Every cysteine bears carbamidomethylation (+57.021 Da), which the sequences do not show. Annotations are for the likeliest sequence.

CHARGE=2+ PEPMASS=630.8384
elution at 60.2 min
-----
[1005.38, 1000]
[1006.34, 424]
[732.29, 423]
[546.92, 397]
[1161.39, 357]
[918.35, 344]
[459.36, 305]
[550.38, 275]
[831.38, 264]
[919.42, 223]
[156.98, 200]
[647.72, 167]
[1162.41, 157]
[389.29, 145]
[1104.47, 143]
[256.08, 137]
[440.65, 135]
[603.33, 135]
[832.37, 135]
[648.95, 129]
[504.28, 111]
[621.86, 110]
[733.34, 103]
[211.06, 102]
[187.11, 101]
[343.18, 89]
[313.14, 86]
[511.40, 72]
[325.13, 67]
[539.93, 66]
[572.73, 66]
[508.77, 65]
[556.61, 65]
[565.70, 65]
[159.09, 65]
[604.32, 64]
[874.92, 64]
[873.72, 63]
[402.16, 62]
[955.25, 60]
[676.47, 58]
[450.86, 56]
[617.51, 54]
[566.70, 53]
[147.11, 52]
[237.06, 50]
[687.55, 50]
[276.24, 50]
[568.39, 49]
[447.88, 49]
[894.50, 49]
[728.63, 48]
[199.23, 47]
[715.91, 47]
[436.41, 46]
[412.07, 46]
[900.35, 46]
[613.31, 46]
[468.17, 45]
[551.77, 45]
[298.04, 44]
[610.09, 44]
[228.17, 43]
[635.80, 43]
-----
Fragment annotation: 147.11 y1 | 389.29 y3 | 504.28 y4 | 603.33 y5 | 732.29 y6 | 831.38 y7 | 918.35 y8 | 1005.38 y9 | 1104.47 y10 | 1161.39 y11 | 156.98 b2 | 256.08 b3 | 343.18 b4 | 900.35 y8-H2O | 325.13 b4-H2O | 412.07 b5-H2O | 228.17 a3 | 402.16 a5 | 621.86 p-H2O++ | 604.32 y5 M+1 | 733.34 y6 M+1 | 832.37 y7 M+1 | 919.42 y8 M+1 | 1006.34 y9 M+1 | 1162.41 y11 M+1
Top candidate: VGVSSVEVDLEK
Confidence in the match: confident
Modified residues: none
Elemental formula: C54H93N13O21
Theoretical neutral mass: 1259.6609 Da
Precursor mass error: +1.1 ppm
Matched intensity: 59%
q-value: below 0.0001
Protein's organism: Filifactor alocis
Precursor neutral mass: 1259.662 Da
Residues whose order the peaks leave open: L10-E11

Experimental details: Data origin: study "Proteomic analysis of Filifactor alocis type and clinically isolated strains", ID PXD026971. The biological source of the sample is Filifactor alocis. The sample: material: cells; medium: fastidious anaerobe agar; time: 3 days; extract: tryptic digest (PreOmics iST). Protein digestion was performed with trypsin. Which instrument and fragmentation? Orbitrap Fusion and HCD. Low-resolution MS/MS; allow 0.5 m/z on fragment masses.